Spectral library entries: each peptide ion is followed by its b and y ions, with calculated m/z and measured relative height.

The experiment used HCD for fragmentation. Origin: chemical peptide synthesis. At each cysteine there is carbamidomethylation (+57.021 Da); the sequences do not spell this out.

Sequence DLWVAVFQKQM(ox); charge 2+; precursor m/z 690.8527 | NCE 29
166.053 191 y1
229.118 131 b2
294.112 112 y2
349.171 6 y5^2+
398.705 8 y6^2+
415.198 999 b3
422.207 423 y3
434.223 9 y7^2+
483.758 14 y8^2+
514.266 410 b4
550.265 246 y4
576.797 68 y9^2+
585.303 431 b5
633.339 35 y10^2+
684.372 180 b6
697.334 715 y5
796.402 446 y6
831.440 41 b7
867.439 841 y7
959.499 12 b8
966.508 334 y8
1087.594 7 b9
1152.587 30 y9
1215.652 40 b10

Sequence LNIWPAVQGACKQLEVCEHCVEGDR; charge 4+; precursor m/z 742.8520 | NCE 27
175.119 122 y1
228.134 999 b2
341.218 346 b3
347.167 63 y3
436.688 62 y7^2+
476.210 33 y4
527.298 79 b4
581.224 41 y9^2+
630.758 54 y10^2+
725.651 52 y18^3+
735.309 77 y6
758.674 59 y19^3+
782.353 42 y20^3+
814.703 491 y21^3+
872.368 80 y7
876.730 80 y22^3+
1023.943 66 y17^2+
1161.441 43 y9
1221.552 45 y21^2+

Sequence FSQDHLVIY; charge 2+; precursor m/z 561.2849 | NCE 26
182.081 999 y1
235.108 34 b2
295.165 306 y2
364.672 15 b6^2+
414.206 125 b7^2+
470.748 161 b8^2+
478.193 11 b4
615.252 23 b5
728.336 97 b6
759.404 14 y6
827.405 740 b7
887.462 36 y7
940.489 615 b8
974.494 38 y8

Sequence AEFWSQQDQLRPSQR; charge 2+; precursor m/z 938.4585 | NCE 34
175.119 593 y1
201.087 575 b2
303.178 93 y2
348.155 426 b3
442.757 999 y7^2+
487.262 993 y4
534.235 149 b4
621.267 109 b5
671.845 81 y11^2+
764.884 147 y12^2+
838.419 366 y13^2+
884.506 448 y7
1389.655 190 b11

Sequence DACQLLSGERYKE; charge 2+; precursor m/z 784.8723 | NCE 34
148.060 34 y1
187.071 317 b2
276.155 119 y2
347.102 712 b3
434.712 14 y7^2+
439.219 45 y3
475.161 427 b4
491.254 9 y8^2+
547.796 16 y9^2+
588.245 316 b5
595.320 172 y4
611.825 25 y10^2+
691.840 106 y11^2+
701.329 34 b6
711.346 8 b12^2+
724.362 56 y5
727.359 37 y12^2+
781.384 396 y6
788.361 13 b7
868.416 999 y7
981.500 823 y8
1094.584 417 y9
1130.526 30 b10
1222.643 132 y10
1293.589 12 b11
1382.673 9 y11

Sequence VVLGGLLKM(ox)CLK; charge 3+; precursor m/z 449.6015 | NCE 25
147.113 44 y1
199.144 136 b2
260.197 7 y2
420.228 5 y3
461.267 6 y7^2+
489.777 33 y8^2+
518.288 172 y9^2+
567.263 7 y4
574.830 999 y10^2+
624.364 235 y11^2+
695.358 23 y5
808.442 21 y6
1035.569 9 y9

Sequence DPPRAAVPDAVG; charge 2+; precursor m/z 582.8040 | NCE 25
175.108 177 y2
213.087 110 b2
246.145 20 y3
354.195 18 b7^2+
402.722 34 b8^2+
458.225 390 y5
460.235 191 b9^2+
495.754 999 b10^2+
525.291 30 y11^2+
545.288 280 b11^2+
557.293 22 y6
608.315 55 b6
707.383 764 b7
804.436 41 b8
919.463 152 b9
952.521 32 y10
990.500 978 b10

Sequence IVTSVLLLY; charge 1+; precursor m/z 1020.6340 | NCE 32
213.160 448 b2
295.165 130 y2
314.207 277 b3
401.239 819 b4
500.308 947 b5
613.392 999 b6
726.476 222 b7
839.560 51 b8

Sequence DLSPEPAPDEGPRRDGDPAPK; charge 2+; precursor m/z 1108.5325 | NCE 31
229.118 11 b2
244.166 102 y2
412.255 228 y4
542.246 16 b5
583.307 28 y11^2+
584.304 50 y6
647.829 122 y12^2+
699.331 10 y7
710.336 22 b7
753.868 20 y14^2+
816.884 34 b15^2+
837.913 140 y16^2+
845.395 167 b16^2+
902.908 999 b17^2+
922.415 25 b9
950.961 28 y18^2+
986.953 52 b19^2+
994.477 16 y19^2+
1051.019 237 y20^2+
1165.607 25 y11
1294.650 47 y12
1361.633 10 b13
1632.761 19 b15
1804.810 42 b17

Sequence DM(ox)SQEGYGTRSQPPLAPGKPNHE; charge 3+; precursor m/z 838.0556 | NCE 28
148.060 28 y1
263.070 431 b2
285.119 110 y2
350.102 119 b3
389.696 159 y7^2+
425.214 50 y8^2+
478.160 65 b4
496.215 304 y4
530.283 130 y10^2+
578.809 999 y11^2+
607.203 109 b5
678.778 115 b12^2+
681.331 68 y6
764.405 41 y14^2+
778.384 779 y7
814.929 32 y15^2+
827.288 34 b7
843.440 240 y16^2+
849.421 222 y8
867.891 67 b16^2+
924.971 85 y17^2+
953.482 290 y18^2+
962.505 92 y9
1018.003 176 y19^2+
1059.558 189 y10
1082.032 49 y20^2+
1125.549 200 y21^2+
1156.611 258 y11
1356.548 147 b12

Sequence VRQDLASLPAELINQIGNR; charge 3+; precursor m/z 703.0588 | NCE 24
175.119 48 y1
256.177 6 b2
289.162 112 y2
294.167 6 y5^2+
342.195 7 b6^2+
346.183 587 y3
351.188 47 y6^2+
384.235 8 b3
385.711 45 b7^2+
407.730 68 y7^2+
442.253 86 b8^2+
459.267 323 y4
464.272 49 y8^2+
490.780 79 b9^2+
499.262 23 b4
526.298 64 b10^2+
528.793 32 y9^2+
587.326 198 y5
590.820 477 b11^2+
612.346 52 b5
612.838 904 y11^2+
647.362 335 b12^2+
669.380 47 y12^2+
683.383 98 b6
701.369 931 y6
703.904 87 b13^2+
712.896 3 y13^2+
760.925 33 b14^2+
770.416 243 b7
814.453 494 y7
824.954 163 b15^2+
862.471 6 y16^2+
881.497 76 b16^2+
883.500 999 b8
910.007 13 b17^2+
927.537 193 y8
967.029 5 b18^2+
980.552 4 b9
1051.589 60 b10
1056.580 113 y9
1127.617 67 y10
1180.632 177 b11
1224.670 261 y11
1293.716 128 b12
1406.800 32 b13
1520.843 7 b14